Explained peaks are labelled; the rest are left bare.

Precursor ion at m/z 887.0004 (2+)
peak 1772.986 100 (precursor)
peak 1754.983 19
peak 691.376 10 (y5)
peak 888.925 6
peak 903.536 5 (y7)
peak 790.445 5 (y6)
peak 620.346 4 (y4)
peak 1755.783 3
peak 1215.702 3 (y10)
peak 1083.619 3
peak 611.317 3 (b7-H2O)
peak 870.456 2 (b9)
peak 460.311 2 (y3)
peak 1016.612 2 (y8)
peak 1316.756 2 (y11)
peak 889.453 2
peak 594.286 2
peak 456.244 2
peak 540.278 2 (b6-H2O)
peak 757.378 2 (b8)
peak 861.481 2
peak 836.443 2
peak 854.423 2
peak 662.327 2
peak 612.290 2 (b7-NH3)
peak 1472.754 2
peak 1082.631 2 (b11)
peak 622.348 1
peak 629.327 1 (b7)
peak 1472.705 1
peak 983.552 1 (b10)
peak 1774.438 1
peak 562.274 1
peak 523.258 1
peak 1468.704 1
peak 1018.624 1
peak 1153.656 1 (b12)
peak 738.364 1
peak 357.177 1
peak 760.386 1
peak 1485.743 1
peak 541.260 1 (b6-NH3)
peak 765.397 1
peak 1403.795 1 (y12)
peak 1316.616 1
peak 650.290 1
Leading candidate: QVAASTAQLLVAC[Carbamidomethyl]K[hydroxyisobutyryl]VK (0.90)
Theoretical neutral mass: 1771.9866 Da
Mass error: -0.2 ppm
Precursor neutral mass: 1771.986 Da
Order not fixed by the main ion series: Q1-A4, K14-K16

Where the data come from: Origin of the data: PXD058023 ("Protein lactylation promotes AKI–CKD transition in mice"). The sample was sourced from Mus musculus. The digestion used trypsin. Spectra from timsTOF Pro. These are deconvoluted peaks, so an ion of higher charge, the precursor included, can appear at its 1+ m/z.